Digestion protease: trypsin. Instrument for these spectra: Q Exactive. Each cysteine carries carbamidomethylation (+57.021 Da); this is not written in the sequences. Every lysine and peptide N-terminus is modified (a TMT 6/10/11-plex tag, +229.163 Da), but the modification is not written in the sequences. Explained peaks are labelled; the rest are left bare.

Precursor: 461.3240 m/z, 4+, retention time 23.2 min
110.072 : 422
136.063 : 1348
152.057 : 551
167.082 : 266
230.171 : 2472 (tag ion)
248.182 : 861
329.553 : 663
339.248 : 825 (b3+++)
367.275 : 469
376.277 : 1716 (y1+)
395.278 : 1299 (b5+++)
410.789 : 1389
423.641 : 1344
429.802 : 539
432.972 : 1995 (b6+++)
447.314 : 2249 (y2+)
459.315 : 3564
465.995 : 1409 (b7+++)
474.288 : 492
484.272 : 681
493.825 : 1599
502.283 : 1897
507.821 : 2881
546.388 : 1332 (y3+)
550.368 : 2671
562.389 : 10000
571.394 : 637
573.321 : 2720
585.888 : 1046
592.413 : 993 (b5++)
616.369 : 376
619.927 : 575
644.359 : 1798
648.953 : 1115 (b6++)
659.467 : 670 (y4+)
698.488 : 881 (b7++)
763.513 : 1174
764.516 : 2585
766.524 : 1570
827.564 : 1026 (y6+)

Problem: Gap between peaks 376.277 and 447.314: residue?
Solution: Between the peaks lies a gap of 71.037, matching alanine (A), for which the residue mass is 71.037.

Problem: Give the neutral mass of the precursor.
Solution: 1841.267 Da, where the mass equals 4 times (m/z − 1.00728).

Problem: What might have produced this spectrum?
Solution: {"AKKPALVAK": 0.98}

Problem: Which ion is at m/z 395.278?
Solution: Assignment for m/z 395.278: b5+++, i.e. the first 5 residues (AKKPA), charge 3+.